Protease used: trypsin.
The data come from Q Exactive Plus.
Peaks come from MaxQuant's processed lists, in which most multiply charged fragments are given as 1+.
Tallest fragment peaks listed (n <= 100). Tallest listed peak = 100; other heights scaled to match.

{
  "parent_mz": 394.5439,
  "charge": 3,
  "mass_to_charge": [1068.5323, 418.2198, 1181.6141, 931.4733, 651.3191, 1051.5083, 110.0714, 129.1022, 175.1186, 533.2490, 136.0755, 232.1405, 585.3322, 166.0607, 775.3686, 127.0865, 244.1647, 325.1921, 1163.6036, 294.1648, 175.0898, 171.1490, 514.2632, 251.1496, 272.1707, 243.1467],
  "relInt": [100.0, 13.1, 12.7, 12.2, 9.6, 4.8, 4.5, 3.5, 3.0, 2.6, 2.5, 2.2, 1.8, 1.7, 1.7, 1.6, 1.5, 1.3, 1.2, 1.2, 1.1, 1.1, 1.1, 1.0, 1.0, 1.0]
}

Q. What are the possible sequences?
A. IHRLEDWGR (very strong, 99%)

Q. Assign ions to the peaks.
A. 175.1186 is y1, 232.1405 is y2, 418.2198 is y3, 533.2490 is y4, 775.3686 is y6, 931.4733 is y7, 1068.5323 is y8, 251.1496 is b2, 325.1921 is b5^2, 1051.5083 is y8-NH3, 1181.6141 is p, 294.1648 is int HR, 514.2632 is int RLED, 110.0714 is imm(H)

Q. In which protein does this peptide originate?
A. Small ribosomal subunit protein bS6 (rpsF, P0A4D1), residues 36 to 44.

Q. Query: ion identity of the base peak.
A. At m/z 1068.5323: y8, corresponding to the last 8 residues (HRLEDWGR), charge 1+.

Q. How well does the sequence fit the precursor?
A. Calculation gives m/z 394.5440, hence an error of -0.2 ppm.

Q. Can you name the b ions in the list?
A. b2 and b5.